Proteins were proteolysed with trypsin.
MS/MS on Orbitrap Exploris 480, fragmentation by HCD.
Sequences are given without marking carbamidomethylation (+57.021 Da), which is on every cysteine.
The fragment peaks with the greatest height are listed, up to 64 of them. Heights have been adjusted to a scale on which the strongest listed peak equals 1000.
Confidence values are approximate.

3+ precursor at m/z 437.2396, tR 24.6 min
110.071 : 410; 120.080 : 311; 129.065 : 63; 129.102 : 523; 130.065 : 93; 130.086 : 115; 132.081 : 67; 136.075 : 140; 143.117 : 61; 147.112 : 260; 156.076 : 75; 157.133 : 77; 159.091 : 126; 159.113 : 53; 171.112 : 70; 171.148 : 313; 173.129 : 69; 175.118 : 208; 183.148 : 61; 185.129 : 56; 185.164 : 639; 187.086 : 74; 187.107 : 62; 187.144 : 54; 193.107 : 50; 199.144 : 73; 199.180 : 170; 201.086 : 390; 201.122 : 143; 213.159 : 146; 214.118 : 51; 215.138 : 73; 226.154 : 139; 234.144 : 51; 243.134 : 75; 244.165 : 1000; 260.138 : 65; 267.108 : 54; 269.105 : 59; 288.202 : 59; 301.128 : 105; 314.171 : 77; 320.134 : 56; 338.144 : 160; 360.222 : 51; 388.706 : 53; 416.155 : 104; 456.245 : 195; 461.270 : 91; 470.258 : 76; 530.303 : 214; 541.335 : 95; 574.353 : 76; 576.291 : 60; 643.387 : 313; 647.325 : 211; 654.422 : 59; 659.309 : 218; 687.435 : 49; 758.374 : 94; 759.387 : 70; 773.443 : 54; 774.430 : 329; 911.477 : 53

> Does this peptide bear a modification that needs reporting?
No modifications to list.

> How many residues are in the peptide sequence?
A total of 12 residues.

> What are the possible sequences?
VVAEHMIGANLR (high, 99%)

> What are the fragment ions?
110.07 is imm H, 774.43 is y7, 643.39 is y6, 171.15 is a2, 530.30 is y5, 175.12 is y1, 456.25 is y8^2+, 338.14 is int. AEH, 199.14 is b2, 288.20 is y2, 320.13 is int. AEH-H2O, 911.48 is y8

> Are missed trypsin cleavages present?
No missed cleavages.

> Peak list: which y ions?
y1, y2, y5, y6, y7 and y8.

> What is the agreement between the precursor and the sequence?
Calc. m/z 437.2397, error -0.2 ppm.

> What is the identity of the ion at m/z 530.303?
m/z 530.303 represents y5, namely the last 5 residues (GANLR), charge 1+.